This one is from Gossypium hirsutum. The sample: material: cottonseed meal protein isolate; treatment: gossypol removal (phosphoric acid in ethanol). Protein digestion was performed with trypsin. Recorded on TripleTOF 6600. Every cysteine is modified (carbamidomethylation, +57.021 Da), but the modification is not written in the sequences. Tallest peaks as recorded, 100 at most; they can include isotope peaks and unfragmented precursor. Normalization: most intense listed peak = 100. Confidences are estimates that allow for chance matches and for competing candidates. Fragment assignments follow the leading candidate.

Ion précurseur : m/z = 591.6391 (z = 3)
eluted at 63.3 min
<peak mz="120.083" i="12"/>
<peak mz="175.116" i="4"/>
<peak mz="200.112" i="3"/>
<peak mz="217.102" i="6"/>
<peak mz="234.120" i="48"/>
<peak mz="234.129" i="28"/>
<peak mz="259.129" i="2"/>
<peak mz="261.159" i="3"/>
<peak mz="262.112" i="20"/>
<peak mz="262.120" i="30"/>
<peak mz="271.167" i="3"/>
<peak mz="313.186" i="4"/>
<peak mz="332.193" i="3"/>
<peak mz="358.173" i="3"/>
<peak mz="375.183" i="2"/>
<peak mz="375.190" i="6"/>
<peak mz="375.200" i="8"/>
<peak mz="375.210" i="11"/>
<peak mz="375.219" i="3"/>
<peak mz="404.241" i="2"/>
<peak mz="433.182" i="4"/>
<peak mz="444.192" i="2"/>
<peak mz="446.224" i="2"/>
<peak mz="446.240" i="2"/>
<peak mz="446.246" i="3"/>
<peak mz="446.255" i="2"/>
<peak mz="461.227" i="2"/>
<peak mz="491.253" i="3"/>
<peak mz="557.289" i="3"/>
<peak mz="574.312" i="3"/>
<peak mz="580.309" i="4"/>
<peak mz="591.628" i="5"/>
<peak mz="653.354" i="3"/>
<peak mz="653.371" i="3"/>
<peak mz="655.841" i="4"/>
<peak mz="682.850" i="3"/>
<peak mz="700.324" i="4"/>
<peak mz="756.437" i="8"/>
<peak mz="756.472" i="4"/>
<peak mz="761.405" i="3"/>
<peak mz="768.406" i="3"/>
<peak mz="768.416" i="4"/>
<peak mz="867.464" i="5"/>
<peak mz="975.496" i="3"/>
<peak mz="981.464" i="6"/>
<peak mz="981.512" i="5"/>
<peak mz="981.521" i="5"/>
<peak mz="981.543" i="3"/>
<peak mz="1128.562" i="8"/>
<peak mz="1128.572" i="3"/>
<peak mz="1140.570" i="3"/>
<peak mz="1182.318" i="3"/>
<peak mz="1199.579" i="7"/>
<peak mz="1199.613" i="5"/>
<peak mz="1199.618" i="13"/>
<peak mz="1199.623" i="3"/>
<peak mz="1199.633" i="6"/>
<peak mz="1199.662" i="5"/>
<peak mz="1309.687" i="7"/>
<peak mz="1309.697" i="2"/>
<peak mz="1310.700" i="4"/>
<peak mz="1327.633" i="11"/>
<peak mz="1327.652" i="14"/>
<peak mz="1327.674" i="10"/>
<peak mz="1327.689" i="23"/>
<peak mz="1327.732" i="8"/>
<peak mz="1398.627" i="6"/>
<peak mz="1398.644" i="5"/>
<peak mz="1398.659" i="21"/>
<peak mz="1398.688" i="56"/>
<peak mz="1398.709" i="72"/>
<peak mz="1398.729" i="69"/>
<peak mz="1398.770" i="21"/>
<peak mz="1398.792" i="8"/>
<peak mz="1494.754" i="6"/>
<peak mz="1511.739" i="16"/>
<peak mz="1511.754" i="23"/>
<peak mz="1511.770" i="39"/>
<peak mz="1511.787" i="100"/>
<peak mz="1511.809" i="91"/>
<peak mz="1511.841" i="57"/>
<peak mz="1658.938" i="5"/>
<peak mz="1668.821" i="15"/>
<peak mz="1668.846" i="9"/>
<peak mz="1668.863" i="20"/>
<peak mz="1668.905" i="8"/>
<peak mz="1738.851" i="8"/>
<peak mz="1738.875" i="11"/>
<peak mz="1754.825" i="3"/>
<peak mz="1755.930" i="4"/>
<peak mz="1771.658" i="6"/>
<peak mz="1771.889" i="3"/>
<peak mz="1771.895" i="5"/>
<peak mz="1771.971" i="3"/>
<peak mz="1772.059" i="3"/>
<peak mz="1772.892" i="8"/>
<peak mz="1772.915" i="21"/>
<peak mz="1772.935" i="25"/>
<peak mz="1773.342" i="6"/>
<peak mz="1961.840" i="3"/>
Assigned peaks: 175.116 [y1 +R], 653.371 [y5], 768.406 [y6 +D], 867.464 [y7 +V], 981.512 [y8 +N], 491.253 [y8 2+], 1128.572 [y9 +F], 1199.618 [y10 +A], 1327.674 [y11 +Q], 1398.709 [y12 +A], 1511.787 [y13 +L], 262.120 [b2 +NF], 375.200 [b3 +L], 446.240 [b4 +A], 1309.687 [y11-H2O], 655.841 [y11-NH3 2+], 1494.754 [y13-NH3], 358.173 [b3-NH3], 234.120 [a2], 1772.892 [precursor], 313.186 [internal LAQ], 332.193 [internal FLA], 120.083 [imm. F], 1310.700 [y11-H2O 13C]
Possible identities:
- NFLAQAFNVDHDIIR, very strong, 99%
Modifications: none; Molecular formula: C80H121N23O23; Calculated mass: 1771.9006 Da; Intensity explained: 30%; Bond coverage: 10 of 14; Order taken from the database: N1-F2, H11-I14